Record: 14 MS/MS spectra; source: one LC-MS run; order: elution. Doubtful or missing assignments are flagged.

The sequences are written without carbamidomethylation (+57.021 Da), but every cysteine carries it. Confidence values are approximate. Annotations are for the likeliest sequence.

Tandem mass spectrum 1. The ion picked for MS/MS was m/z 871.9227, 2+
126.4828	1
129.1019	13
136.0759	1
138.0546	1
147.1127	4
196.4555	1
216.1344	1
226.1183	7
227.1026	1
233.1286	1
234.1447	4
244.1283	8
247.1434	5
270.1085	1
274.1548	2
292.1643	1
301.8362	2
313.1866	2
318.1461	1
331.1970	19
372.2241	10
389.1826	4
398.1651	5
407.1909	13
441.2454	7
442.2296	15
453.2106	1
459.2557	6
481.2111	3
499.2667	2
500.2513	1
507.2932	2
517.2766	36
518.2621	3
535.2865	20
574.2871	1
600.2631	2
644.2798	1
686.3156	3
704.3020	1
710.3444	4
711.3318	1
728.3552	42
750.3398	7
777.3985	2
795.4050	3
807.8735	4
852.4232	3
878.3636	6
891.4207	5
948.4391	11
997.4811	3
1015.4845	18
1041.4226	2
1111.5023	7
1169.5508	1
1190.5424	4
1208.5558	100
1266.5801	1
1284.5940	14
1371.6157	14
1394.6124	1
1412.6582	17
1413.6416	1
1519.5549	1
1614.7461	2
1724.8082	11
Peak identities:
  147.1127 y1
  234.1447 y2
  331.1970 y3
  459.2557 y4
  574.2871 y5
  728.3552 y7
  891.4207 y8
  948.4391 y9
  1111.5023 y10
  1208.5558 y11
  1371.6157 y12
  686.3156 y12++
  1614.7461 y14
  807.8735 y14++
  244.1283 b2
  372.2241 b3
  535.2865 b4
  795.4050 b6
  852.4232 b7
  1015.4845 b8
  1169.5508 b10
  1284.5940 b11
  1412.6582 b12
  129.1019 y1-H2O
  313.1866 y3-H2O
  441.2454 y4-H2O
  442.2296 y4-NH3
  710.3444 y7-H2O
  711.3318 y7-NH3
  1190.5424 y11-H2O
  226.1183 b2-H2O
  227.1026 b2-NH3
  517.2766 b4-H2O
  518.2621 b4-NH3
  777.3985 b6-H2O
  997.4811 b8-H2O
  1266.5801 b11-H2O
  216.1344 a2
  507.2932 a4
  270.1085 int PGD
  292.1643 int KY
  318.1461 int PYG
  398.1651 int PGDQ
  407.1909 int DKY
  481.2111 int YPYG
  136.0759 imm(Y)
Suggested sequence: KDKYPYGYPGDQPSK
Match confidence: confident, 99%
Close rivals: nothing close
Calculated mass: 1741.8312 Da | Precursor mass error: -0.2 ppm | Bond coverage: 13 of 14 | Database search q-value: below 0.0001

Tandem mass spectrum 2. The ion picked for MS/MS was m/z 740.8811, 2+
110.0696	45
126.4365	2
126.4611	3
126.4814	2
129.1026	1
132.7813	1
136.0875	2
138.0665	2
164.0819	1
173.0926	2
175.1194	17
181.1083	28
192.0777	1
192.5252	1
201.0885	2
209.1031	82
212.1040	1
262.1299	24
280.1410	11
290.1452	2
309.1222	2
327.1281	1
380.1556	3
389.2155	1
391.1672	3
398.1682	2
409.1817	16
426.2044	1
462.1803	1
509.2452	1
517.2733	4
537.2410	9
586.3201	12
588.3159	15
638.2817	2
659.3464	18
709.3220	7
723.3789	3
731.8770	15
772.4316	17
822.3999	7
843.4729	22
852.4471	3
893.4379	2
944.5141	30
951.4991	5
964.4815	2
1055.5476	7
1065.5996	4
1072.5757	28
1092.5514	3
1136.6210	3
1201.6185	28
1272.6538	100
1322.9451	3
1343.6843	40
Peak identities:
  175.1194 y1
  290.1452 y2
  389.2155 y3
  517.2733 y4
  588.3159 y5
  659.3464 y6
  772.4316 y7
  843.4729 y8
  944.5141 y9
  1072.5757 y10
  1201.6185 y11
  1272.6538 y12
  1343.6843 y13
  209.1031 b2
  280.1410 b3
  409.1817 b4
  537.2410 b5
  638.2817 b6
  709.3220 b7
  822.3999 b8
  893.4379 b9
  964.4815 b10
  1092.5514 b11
  1055.5476 y10-NH3
  262.1299 b3-H2O
  391.1672 b4-H2O
  181.1083 a2
  509.2452 a5
  731.8770 precursor-H2O++
  173.0926 int TA
  201.0885 int AE
  110.0696 imm(H)
Suggested sequence: HAAEQTALAAQVDR
Match confidence: confident, 99%
Close rivals: nothing close
Calculated mass: 1479.7430 Da | Precursor mass error: +3.1 ppm | Bond coverage: 13 of 13 | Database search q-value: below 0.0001

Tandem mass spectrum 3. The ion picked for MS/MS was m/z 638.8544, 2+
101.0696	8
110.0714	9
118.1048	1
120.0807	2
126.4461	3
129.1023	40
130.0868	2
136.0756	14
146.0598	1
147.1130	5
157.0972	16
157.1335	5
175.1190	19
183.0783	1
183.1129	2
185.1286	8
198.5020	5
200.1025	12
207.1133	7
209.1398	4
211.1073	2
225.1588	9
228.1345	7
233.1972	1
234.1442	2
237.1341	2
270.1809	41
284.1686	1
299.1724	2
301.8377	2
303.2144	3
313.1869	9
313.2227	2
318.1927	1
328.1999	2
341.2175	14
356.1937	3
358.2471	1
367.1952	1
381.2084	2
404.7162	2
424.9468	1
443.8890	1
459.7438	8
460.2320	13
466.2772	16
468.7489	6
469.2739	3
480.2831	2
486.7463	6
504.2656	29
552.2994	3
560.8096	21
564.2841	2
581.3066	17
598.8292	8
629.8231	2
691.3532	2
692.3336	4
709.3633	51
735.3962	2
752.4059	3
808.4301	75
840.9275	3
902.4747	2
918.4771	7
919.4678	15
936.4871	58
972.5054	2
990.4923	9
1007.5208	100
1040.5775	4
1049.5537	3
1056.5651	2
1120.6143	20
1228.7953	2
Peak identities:
  175.1190 y1
  303.2144 y2
  466.2772 y3
  581.3066 y4
  709.3633 y5
  808.4301 y6
  404.7162 y6++
  936.4871 y7
  468.7489 y7++
  1007.5208 y8
  504.2656 y8++
  1120.6143 y9
  560.8096 y9++
  157.0972 b2
  270.1809 b3
  341.2175 b4
  469.2739 b5
  564.2841 y4-NH3
  691.3532 y5-H2O
  692.3336 y5-NH3
  918.4771 y7-H2O
  919.4678 y7-NH3
  459.7438 y7-H2O++
  460.2320 y7-NH3++
  990.4923 y8-NH3
  552.2994 y9-NH3++
  129.1023 a2
  313.2227 a4
  157.1335 int IA-CO
  185.1286 int IA
  200.1025 int AQ
  228.1345 int QV
  299.1724 int AQV
  313.1869 int IAQ
  356.1937 int QVQ
  101.0696 imm(Q)
  136.0756 imm(Y)
Suggested sequence: GVIAQVQDYKR
Match confidence: confident, 99%
Close rivals: nothing close
Calculated mass: 1275.6935 Da | Precursor mass error: +0.6 ppm | Bond coverage: 9 of 10 | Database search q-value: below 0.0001

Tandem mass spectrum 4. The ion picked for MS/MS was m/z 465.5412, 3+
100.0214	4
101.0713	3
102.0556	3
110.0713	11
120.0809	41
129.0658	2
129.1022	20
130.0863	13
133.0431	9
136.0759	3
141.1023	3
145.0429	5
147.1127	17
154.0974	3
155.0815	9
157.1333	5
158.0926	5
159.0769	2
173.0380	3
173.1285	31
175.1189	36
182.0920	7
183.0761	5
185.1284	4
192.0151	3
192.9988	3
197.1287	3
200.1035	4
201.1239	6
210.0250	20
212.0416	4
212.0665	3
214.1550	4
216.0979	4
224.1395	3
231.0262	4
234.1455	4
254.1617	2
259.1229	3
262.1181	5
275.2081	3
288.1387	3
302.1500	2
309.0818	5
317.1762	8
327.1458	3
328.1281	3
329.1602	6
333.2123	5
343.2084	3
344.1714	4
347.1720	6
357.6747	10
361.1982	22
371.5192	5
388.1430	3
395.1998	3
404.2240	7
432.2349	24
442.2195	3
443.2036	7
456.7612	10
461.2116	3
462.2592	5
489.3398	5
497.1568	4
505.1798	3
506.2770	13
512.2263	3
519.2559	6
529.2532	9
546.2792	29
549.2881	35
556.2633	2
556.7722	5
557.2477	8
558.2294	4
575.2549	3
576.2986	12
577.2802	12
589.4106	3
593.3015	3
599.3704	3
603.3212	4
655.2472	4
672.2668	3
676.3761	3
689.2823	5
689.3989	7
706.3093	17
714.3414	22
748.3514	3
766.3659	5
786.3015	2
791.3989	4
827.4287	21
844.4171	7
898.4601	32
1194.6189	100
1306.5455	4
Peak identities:
  175.1189 y1
  361.1982 y2
  432.2349 y3
  546.2792 y4
  706.3093 y5
  200.1035 b2
  347.1720 b3
  461.2116 b4
  575.2549 b5
  158.0926 y1-NH3
  344.1714 y2-NH3
  529.2532 y4-NH3
  689.2823 y5-NH3
  182.0920 b2-H2O
  183.0761 b2-NH3
  329.1602 b3-H2O
  443.2036 b4-H2O
  557.2477 b5-H2O
  558.2294 b5-NH3
  672.2668 b6-NH3
  101.0713 a1
  120.0809 imm(F)
  133.0431 imm(C(cam))
Suggested sequence: QAFNNNCNAWR
Match confidence: confident, 99%
Close rivals: nothing close
Calculated mass: 1393.5946 Da | Precursor mass error: +5.2 ppm | Bond coverage: 9 of 10 | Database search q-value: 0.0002

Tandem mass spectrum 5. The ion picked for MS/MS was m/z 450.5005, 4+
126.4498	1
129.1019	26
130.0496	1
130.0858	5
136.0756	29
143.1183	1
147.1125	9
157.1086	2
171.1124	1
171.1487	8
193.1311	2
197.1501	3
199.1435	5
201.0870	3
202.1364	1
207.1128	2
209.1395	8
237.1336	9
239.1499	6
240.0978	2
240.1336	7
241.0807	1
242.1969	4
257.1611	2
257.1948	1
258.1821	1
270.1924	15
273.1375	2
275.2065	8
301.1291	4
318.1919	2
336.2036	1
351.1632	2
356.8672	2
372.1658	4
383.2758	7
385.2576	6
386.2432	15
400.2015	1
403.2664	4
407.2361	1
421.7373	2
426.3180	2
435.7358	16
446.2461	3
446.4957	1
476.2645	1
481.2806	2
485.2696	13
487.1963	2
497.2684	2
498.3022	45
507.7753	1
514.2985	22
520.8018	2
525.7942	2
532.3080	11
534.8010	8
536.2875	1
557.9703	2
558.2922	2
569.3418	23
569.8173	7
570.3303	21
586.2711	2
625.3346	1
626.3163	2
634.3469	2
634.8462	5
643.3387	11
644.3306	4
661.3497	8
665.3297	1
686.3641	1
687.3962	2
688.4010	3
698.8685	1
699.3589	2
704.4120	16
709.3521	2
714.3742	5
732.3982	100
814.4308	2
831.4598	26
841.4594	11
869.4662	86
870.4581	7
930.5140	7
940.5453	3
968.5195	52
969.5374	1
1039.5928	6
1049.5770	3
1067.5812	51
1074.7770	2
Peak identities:
  147.1125 y1
  275.2065 y2
  403.2664 y3
  202.1364 y3++
  532.3080 y4
  661.3497 y5
  831.4598 y7
  930.5140 y8
  270.1924 b2
  383.2758 b3
  498.3022 b4
  569.3418 b5
  732.3982 b6
  869.4662 b7
  968.5195 b8
  1067.5812 b9
  569.8173 b10++
  634.3469 b11++
  698.8685 b12++
  129.1019 y1-H2O
  130.0858 y1-NH3
  257.1948 y2-H2O
  258.1821 y2-NH3
  385.2576 y3-H2O
  386.2432 y3-NH3
  514.2985 y4-H2O
  643.3387 y5-H2O
  644.3306 y5-NH3
  714.3742 y6-H2O
  814.4308 y7-NH3
  481.2806 b4-NH3
  476.2645 b8-NH3++
  1049.5770 b9-H2O
  525.7942 b9-NH3++
  625.3346 b11-H2O++
  242.1969 a2
  704.4120 a6
  446.2461 precursor-NH3++++
  143.1183 int VA-CO
  171.1124 int VA
  171.1487 int VV-CO
  199.1435 int VV
  201.0870 int AE
  209.1395 int HV-CO
  237.1336 int HV
  257.1611 int QK
  301.1291 int YH
  336.2036 int HVV
  372.1658 int AYH
  407.2361 int HVVA
  487.1963 int DAYH
  136.0756 imm(Y)
  446.4957 precursor-NH3++++ isotope
Suggested sequence: RLLDAYHVVAEEQKK
Match confidence: confident, 99%
Close rivals: nothing close
Calculated mass: 1797.9737 Da | Precursor mass error: -0.5 ppm | Bond coverage: 13 of 14 | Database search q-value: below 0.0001

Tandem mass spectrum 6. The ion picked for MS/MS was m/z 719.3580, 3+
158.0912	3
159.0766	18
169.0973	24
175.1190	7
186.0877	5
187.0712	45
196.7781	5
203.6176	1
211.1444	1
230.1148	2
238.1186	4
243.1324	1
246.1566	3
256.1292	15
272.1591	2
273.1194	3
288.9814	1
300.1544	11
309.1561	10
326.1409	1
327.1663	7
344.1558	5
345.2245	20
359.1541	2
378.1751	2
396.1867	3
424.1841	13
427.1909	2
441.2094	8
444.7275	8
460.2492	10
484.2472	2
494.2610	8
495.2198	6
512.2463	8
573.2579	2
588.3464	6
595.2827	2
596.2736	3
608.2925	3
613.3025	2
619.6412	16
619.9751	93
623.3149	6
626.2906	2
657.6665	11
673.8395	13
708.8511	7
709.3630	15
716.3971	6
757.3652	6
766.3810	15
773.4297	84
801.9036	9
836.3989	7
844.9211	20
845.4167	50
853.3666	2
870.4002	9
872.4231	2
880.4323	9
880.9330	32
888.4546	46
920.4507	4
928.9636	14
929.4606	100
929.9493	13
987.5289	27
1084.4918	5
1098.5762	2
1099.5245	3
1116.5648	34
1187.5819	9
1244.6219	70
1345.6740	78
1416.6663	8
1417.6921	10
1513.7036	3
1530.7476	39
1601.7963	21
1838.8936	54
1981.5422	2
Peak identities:
  175.1190 y1
  246.1566 y2
  345.2245 y3
  460.2492 y4
  588.3464 y5
  716.3971 y7
  773.4297 y8
  888.4546 y9
  444.7275 y9++
  987.5289 y10
  494.2610 y10++
  1116.5648 y11
  1187.5819 y12
  1244.6219 y13
  1345.6740 y14
  708.8511 y15++
  1530.7476 y16
  1601.7963 y17
  844.9211 y18++
  880.4323 y19++
  928.9636 y20++
  619.6412 y20+++
  187.0712 b2
  300.1544 b3
  158.0912 y1-NH3
  1099.5245 y11-NH3
  1513.7036 y16-NH3
  757.3652 y16-NH3++
  836.3989 y18-NH3++
  1838.8936 y20-H2O
  920.4507 y20-NH3++
  608.2925 b7-H2O
  159.0766 a2
  272.1591 a3
  169.0973 int PA
  186.0877 int AN
  211.1444 int LP
  230.1148 int ASA
  238.1186 int PAS-H2O
  243.1324 int EL
  256.1292 int PAS
  273.1194 int SAN
  327.1663 int PASA
  344.1558 int ASAN
  359.1541 int TGAE
  441.2094 int PASAN
  512.2463 int PASANA
Suggested sequence: GELPASANATGAEVDGGAKDVAR
Match confidence: confident, 99%
Close rivals: nothing close
Calculated mass: 2155.0505 Da | Precursor mass error: +0.8 ppm | Bond coverage: 20 of 22 | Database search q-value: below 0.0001

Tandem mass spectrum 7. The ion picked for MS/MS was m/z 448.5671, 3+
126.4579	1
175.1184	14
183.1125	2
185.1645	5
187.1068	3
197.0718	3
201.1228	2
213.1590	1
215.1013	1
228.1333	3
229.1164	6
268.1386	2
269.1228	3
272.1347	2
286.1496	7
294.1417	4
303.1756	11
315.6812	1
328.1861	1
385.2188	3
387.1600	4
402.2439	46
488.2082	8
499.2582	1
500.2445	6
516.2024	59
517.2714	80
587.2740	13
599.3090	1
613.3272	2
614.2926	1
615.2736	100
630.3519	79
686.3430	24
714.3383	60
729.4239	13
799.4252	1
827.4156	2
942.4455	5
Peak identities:
  175.1184 y1
  303.1756 y2
  402.2439 y3
  517.2714 y4
  630.3519 y5
  315.6812 y5++
  729.4239 y6
  272.1347 b2
  387.1600 b3
  516.2024 b4
  615.2736 b5
  714.3383 b6
  827.4156 b7
  942.4455 b8
  286.1496 y2-NH3
  385.2188 y3-NH3
  499.2582 y4-H2O
  500.2445 y4-NH3
  613.3272 y5-NH3
  488.2082 a4
  587.2740 a5
  686.3430 a6
  799.4252 a7
  185.1645 int VL-CO
  187.1068 int DV-CO
  201.1228 int EV-CO
  213.1590 int VL
  215.1013 int DV
  228.1333 int VQ
  229.1164 int EV
  328.1861 int EVV
Suggested sequence: DRDEVVLDVQR
Match confidence: confident, 99%
Close rivals: nothing close
Calculated mass: 1342.6841 Da | Precursor mass error: -3.4 ppm | Bond coverage: 9 of 10 | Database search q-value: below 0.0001

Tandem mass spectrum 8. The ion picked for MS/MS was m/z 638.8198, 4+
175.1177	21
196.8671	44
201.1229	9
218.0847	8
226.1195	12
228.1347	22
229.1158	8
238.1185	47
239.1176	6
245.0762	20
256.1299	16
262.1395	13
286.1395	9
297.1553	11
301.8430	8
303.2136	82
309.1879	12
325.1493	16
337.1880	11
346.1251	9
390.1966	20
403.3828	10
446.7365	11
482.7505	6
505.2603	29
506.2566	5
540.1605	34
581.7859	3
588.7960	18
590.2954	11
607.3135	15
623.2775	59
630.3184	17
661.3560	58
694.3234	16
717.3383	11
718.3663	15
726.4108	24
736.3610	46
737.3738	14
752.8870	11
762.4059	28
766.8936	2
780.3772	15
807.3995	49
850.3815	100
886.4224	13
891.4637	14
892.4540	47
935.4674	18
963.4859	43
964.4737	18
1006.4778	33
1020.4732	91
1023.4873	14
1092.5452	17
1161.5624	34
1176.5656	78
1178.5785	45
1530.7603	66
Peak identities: no ion series assigned
Suggested sequence: no reliable match

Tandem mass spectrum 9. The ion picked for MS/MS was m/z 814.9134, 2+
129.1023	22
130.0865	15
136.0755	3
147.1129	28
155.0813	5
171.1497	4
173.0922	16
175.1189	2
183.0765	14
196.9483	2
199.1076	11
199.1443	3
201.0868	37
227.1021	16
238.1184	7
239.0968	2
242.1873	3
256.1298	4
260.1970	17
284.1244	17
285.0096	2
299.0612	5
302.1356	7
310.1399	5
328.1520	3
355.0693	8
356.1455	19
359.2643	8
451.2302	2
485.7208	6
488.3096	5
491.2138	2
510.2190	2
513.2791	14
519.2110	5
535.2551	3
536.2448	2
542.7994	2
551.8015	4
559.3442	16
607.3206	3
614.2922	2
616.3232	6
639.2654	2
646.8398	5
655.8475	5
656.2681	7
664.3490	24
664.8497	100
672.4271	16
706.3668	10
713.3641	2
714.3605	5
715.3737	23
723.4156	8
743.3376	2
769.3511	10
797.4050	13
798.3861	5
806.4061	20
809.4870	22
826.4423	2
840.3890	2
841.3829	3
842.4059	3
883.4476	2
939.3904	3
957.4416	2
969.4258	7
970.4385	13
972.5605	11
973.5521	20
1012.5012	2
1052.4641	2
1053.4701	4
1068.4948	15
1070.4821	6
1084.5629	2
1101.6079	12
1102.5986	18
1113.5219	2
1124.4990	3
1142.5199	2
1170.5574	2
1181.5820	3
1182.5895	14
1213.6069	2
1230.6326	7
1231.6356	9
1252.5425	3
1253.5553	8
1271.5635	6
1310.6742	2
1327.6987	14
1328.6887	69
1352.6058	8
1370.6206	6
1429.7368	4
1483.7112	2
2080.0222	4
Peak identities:
  147.1129 y1
  260.1970 y2
  359.2643 y3
  488.3096 y4
  559.3442 y5
  672.4271 y6
  809.4870 y7
  972.5605 y8
  1101.6079 y9
  1230.6326 y10
  1327.6987 y11
  664.3490 y11++
  201.0868 b2
  302.1356 b3
  1070.4821 b9
  129.1023 y1-H2O
  130.0865 y1-NH3
  242.1873 y2-H2O
  1084.5629 y9-NH3
  1213.6069 y10-NH3
  1310.6742 y11-NH3
  706.3668 y12-NH3++
  183.0765 b2-H2O
  284.1244 b3-H2O
  510.2190 b5-H2O
  639.2654 b6-H2O
  939.3904 b8-H2O
  1052.4641 b9-H2O
  1252.5425 b11-H2O
  173.0922 a2
  806.4061 precursor-NH3++
  310.1399 int TPE-H2O
  328.1520 int TPE
  356.1455 int PEE
  451.2302 int HLAE
  519.2110 int PEEY
  656.2681 int PEEYH
  769.3511 int PEEYHL
  136.0755 imm(Y)
  1231.6356 y10 isotope
Suggested sequence: EATPEEYHLAEVLK
Match confidence: confident, 99%
Close rivals: nothing close
Calculated mass: 1627.8094 Da | Precursor mass error: +1.8 ppm | Bond coverage: 12 of 13 | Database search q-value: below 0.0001

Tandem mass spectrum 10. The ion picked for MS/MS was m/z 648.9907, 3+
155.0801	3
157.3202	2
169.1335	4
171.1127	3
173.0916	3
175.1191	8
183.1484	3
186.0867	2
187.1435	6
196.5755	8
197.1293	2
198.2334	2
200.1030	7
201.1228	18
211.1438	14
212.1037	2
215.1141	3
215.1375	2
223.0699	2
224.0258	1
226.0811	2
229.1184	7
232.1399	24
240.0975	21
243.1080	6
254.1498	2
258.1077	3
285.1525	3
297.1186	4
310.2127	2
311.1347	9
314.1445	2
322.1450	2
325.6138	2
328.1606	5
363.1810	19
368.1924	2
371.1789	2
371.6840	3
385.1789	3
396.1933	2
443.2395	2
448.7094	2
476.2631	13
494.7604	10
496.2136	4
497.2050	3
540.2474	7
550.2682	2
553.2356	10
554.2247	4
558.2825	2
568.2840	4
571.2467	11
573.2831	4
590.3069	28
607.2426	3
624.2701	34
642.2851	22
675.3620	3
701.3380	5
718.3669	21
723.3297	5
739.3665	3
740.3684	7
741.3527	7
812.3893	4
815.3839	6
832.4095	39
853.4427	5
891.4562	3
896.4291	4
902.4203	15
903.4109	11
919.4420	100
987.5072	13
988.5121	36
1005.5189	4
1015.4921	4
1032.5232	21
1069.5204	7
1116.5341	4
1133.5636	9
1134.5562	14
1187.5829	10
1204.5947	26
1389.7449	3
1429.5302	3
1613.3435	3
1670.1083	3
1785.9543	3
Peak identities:
  175.1191 y1
  232.1399 y2
  363.1810 y3
  476.2631 y4
  590.3069 y5
  718.3669 y6
  832.4095 y7
  919.4420 y8
  1032.5232 y9
  1133.5636 y10
  258.1077 b2
  571.2467 b5
  642.2851 b6
  741.3527 b7
  812.3893 b8
  215.1141 y2-NH3
  573.2831 y5-NH3
  701.3380 y6-NH3
  815.3839 y7-NH3
  902.4203 y8-NH3
  1015.4921 y9-NH3
  558.2825 y10-H2O++
  1187.5829 y11-NH3
  240.0975 b2-H2O
  311.1347 b3-H2O
  553.2356 b5-H2O
  554.2247 b5-NH3
  624.2701 b6-H2O
  155.0801 int AT-H2O
  171.1127 int AV
  173.0916 int AT
  186.0867 int NA
  187.1435 int TL-CO
  197.1293 int TL-H2O
  200.1030 int QA
  201.1228 int LS
  215.1375 int TL
  243.1080 int QN
  314.1445 int AQN
  328.1606 int QAQ
Suggested sequence: EQAQNAVATLSNQNLMGR
Match confidence: confident, 99%
Close rivals: nothing close
Calculated mass: 1943.9483 Da | Precursor mass error: +1.0 ppm | Bond coverage: 14 of 17 | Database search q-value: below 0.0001

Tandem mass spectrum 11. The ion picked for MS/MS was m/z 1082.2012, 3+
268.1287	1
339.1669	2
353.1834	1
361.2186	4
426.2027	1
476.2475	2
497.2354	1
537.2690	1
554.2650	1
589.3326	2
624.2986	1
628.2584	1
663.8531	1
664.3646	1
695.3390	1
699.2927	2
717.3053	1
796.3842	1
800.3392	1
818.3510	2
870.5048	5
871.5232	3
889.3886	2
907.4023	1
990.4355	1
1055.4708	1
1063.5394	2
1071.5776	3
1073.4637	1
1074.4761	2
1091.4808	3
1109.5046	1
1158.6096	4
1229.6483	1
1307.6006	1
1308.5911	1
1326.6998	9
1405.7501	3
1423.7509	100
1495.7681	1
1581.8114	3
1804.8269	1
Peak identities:
  361.2186 y3
  476.2475 y4
  589.3326 y5
  870.5048 y8
  1071.5776 y10
  1158.6096 y11
  1229.6483 y12
  1326.6998 y13
  663.8531 y13++
  1423.7509 y14
  1581.8114 y16
  907.4023 b10
  1109.5046 b12
  1307.6006 b14
  1405.7501 y14-H2O
  717.3053 b8-H2O
  818.3510 b9-H2O
  889.3886 b10-H2O
  990.4355 b11-H2O
  1091.4808 b12-H2O
  353.1834 int SAPP
Suggested sequence: EGSTSTTATATTPTPTSASAPPASSNPALIDSVR
Match confidence: probable, 90%
Close rivals: nothing close
Calculated mass: 3243.5743 Da | Precursor mass error: +2.3 ppm | Bond coverage: 13 of 33 | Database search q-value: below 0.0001

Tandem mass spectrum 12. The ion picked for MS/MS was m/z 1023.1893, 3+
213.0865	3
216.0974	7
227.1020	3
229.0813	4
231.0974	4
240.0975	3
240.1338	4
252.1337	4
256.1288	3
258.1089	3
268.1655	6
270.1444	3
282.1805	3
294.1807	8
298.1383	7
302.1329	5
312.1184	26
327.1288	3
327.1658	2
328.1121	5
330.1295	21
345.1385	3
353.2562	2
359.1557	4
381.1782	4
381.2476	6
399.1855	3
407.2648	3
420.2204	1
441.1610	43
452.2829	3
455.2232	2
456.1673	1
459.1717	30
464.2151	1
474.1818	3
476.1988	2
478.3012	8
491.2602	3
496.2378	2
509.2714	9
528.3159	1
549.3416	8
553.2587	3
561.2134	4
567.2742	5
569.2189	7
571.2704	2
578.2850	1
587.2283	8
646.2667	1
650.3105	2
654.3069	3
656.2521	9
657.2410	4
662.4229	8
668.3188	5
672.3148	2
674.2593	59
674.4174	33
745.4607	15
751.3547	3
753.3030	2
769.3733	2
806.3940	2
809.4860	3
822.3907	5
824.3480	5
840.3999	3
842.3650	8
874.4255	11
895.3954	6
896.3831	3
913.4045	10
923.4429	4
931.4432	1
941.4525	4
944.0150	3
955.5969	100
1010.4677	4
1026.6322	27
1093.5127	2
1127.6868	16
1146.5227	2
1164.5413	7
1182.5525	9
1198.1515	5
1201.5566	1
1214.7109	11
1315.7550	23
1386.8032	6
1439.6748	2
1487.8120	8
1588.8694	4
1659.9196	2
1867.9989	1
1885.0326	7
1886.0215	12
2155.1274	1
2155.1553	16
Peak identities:
  294.1807 y2
  407.2648 y3
  478.3012 y4
  674.4174 y6
  745.4607 y7
  955.5969 y9
  1026.6322 y10
  1127.6868 y11
  1214.7109 y12
  1315.7550 y13
  1386.8032 y14
  1659.9196 y17
  1886.0215 y19
  2155.1553 y22
  229.0813 b2
  330.1295 b3
  459.1717 b4
  587.2283 b5
  674.2593 b6
  1867.9989 y19-H2O
  312.1184 b3-H2O
  441.1610 b4-H2O
  569.2189 b5-H2O
  656.2521 b6-H2O
  657.2410 b6-NH3
  753.3030 b7-H2O
  824.3480 b8-H2O
  302.1329 a3
  646.2667 a6
  213.0865 int TE-H2O
  216.0974 int QS
  227.1020 int PE
  231.0974 int TE
  240.0975 int EQ-H2O
  240.1338 int PAA
  252.1337 int APT-H2O
  256.1288 int SPA
  258.1089 int EQ
  268.1655 int APV
  270.1444 int APT
  282.1805 int API
  298.1383 int APE
  327.1288 int EQS-H2O
  327.1658 int SPAA
  345.1385 int EQS
  359.1557 int TEQ
  381.2476 int IAPV
  399.1855 int TAPE
  474.1818 int DTEQ
  496.2378 int PTAPE
  509.2714 int PAAPTA
  528.3159 int PVAIF
  549.3416 int PIAPVA
  567.2742 int PTAPEA
  571.2704 int PEATTA
Suggested sequence: [Acetyl]-ADTEQSPAAPTAPEATTATSTAPIAPVAIFK
Match confidence: confident, 99%
Close rivals: nothing close
Calculated mass: 3066.5397 Da | Precursor mass error: +2.1 ppm | Bond coverage: 19 of 30 | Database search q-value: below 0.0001

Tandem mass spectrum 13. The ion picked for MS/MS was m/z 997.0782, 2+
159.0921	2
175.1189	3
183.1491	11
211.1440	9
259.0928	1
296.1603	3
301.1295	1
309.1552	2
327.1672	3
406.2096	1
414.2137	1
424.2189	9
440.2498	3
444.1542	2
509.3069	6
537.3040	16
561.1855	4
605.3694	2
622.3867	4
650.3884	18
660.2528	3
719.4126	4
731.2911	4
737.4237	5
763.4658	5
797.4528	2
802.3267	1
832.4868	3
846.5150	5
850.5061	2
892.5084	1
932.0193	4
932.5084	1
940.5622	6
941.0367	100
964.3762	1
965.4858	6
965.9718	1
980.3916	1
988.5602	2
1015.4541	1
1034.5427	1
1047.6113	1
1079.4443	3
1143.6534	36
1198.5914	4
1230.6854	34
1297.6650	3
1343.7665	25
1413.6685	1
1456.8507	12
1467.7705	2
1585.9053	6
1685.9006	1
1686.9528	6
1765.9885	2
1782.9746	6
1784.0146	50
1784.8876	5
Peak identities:
  175.1189 y1
  605.3694 y5
  846.5150 y7
  1143.6534 y10
  1230.6854 y11
  1343.7665 y12
  1456.8507 y13
  211.1440 b2
  537.3040 b5
  650.3884 b6
  763.4658 b7
  850.5061 b8
  1765.9885 y16-NH3
  932.0193 y17-NH3++
  832.4868 b8-H2O
  183.1491 a2
  509.3069 a5
  988.5602 precursor-NH3++
  296.1603 int PPT
  309.1552 int PTQ-H2O
  327.1672 int PTQ
  424.2189 int PPTQ
  440.2498 int PTQI
Suggested sequence: IPPTQILSPAEIQGFLLR
Match confidence: probable, 90%
Close rivals: nothing close
Calculated mass: 1992.1408 Da | Precursor mass error: +0.5 ppm | Bond coverage: 8 of 17 | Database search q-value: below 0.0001

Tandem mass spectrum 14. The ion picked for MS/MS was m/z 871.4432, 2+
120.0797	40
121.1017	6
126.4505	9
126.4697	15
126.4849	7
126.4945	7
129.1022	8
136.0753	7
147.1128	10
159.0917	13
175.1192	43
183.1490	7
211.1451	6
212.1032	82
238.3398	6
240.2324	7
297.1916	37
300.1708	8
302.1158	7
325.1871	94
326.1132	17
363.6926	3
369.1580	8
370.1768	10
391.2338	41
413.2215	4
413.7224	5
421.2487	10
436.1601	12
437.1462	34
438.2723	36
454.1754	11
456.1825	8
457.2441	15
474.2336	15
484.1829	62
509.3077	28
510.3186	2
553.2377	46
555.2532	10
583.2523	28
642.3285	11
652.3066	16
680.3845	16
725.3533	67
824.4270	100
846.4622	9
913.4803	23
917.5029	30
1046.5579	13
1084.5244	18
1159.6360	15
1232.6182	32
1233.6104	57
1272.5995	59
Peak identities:
  147.1128 y1
  391.2338 y3
  846.4622 y7
  917.5029 y8
  1046.5579 y9
  1159.6360 y10
  369.1580 b3
  484.1829 b4
  583.2523 b5
  129.1022 y1-H2O
  555.2532 a5
  325.1871 int NLP
  120.0797 imm(F)
  159.0917 imm(W)
Suggested sequence: [Gln->pyro-Glu]-QAWDVLEAIDNLPFK
Match confidence: confident, 99%
Close rivals: nothing close
Calculated mass: 1740.8723 Da | Precursor mass error: -0.3 ppm | Bond coverage: 8 of 14 | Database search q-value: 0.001

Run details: The sample was prepared from Sordaria macrospora. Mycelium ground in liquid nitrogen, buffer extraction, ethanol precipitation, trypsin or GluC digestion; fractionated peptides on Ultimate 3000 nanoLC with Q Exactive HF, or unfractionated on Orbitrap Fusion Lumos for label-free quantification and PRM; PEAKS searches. Sample details: strain: R19027 (wild type); genotype: wild type; genome: PRJNA391581; material: mycelium; time: 7 days; medium: BMM liquid medium; method: trypsin digestion, pH 8. The proteins underwent trypsin digestion.